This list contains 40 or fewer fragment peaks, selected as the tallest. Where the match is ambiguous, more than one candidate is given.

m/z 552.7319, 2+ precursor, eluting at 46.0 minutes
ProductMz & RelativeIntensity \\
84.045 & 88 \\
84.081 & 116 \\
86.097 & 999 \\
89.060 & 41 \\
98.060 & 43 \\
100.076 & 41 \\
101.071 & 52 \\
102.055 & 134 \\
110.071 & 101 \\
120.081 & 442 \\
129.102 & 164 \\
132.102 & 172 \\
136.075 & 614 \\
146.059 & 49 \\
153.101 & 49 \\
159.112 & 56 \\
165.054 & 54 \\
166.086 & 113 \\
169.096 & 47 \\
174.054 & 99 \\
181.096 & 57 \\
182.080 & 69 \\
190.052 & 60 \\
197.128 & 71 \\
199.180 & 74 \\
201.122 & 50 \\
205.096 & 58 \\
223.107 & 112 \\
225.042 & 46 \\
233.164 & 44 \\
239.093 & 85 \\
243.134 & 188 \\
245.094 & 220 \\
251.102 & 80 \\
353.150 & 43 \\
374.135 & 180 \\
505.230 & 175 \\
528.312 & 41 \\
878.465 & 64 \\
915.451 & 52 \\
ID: YSDSFPM(+15.99)EL
Match probability: 0.90
Chemical formula: C49H69N9O18S
Calculated monoisotopic mass: 1103.4481 Da
Mass error: +1.0 ppm
Protein: Signal transducer and activator of transcription 3 (STAT3, P40763)
Organism: Homo sapiens
Measured neutral mass: 1103.449 Da
Assignments: imm E-H2O = 84.045, imm L/I = 86.097, imm E = 102.055, imm F = 120.081, y1 = 132.102, imm Y = 136.075, a2 = 223.107, y2-H2O = 243.134, internal PM(+15.99) = 245.094, b2 = 251.102, internal PM(+15.99)E = 374.135, y4 = 505.230

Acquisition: The sample was obtained from Homo sapiens. The sample: material: kidney tumour tissue; clinical group: renal cell carcinoma; extract: HLA class I immunopeptides (W6/32 immunoprecipitation); fraction: 6. No protease was added before measurement. Instrument used: Q Exactive HF.